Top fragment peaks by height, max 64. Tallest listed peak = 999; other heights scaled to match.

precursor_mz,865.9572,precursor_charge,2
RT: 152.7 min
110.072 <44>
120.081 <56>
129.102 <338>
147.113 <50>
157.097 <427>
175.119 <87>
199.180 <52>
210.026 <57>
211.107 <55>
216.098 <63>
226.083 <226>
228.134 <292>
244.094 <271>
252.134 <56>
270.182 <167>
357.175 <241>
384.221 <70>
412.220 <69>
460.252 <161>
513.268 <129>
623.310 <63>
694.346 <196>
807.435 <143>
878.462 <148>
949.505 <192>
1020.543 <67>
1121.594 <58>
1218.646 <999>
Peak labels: {"y1": 175.12, "y4": 460.25, "y5": 623.31, "y6": 694.35, "y7": 807.44, "y8": 878.46, "y9": 949.51, "y10": 1020.54, "y11": 1121.59, "y12": 1218.65, "b1": 157.10, "b2": 270.18, "b3": 384.22, "b4": 513.27, "a1": 129.10, "internal-NE-28": 216.10, "internal-NE-18": 226.08, "internal-IN": 228.13, "internal-NE": 244.09, "internal-INE": 357.18, "internal-PTAAA": 412.22}
Peptide call: (+43.01)-IINEPTAAAIAYGLDR (90%)
Mods: carbamylation on the N-terminus; Monoisotopic mass: 1729.8999 Da; Mass error: -0.0 ppm; Cleavages seen: 13 of 15

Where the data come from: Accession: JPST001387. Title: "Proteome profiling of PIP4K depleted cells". The sample was sourced from Homo sapiens. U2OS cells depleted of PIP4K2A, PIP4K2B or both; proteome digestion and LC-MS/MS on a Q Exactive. Peptides were produced with trypsin as the protease. Instrument for these spectra: Q Exactive.